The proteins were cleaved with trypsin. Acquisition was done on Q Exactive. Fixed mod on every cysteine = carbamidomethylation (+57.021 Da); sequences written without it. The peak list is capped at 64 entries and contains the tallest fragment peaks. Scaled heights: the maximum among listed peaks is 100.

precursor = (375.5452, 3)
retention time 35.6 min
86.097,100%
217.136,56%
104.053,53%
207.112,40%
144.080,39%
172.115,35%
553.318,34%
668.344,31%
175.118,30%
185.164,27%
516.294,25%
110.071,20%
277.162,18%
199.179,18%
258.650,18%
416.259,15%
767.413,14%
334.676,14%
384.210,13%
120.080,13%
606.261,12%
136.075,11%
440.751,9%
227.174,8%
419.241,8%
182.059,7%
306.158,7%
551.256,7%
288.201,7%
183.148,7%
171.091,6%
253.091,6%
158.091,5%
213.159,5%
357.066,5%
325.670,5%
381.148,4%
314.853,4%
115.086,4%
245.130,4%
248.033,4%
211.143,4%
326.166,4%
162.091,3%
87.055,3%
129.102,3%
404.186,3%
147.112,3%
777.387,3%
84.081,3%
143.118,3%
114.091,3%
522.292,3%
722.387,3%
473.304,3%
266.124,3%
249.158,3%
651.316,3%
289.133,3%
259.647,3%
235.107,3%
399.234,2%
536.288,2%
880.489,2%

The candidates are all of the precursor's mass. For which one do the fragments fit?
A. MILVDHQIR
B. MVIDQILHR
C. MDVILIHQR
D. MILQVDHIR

MILVDHQIR, listed as A.

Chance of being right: 99%
What each peak is:
175.118	y1
288.201	y2
416.259	y3
553.318	y4
277.162	y4++
668.344	y5
334.676	y5++
767.413	y6
384.210	y6++
880.489	y7
440.751	y7++
245.130	b2
158.091	y1-NH3
399.234	y3-NH3
536.288	y4-NH3
651.316	y5-NH3
325.670	y5-H2O++
326.166	y5-NH3++
217.136	a2
185.164	int. LV-CO
199.179	int. IL-CO
213.159	int. LV
227.174	int. IL
253.091	int. DH
266.124	int. HQ
381.148	int. DHQ
86.097	imm(L/I)
104.053	imm(M)
110.071	imm(H)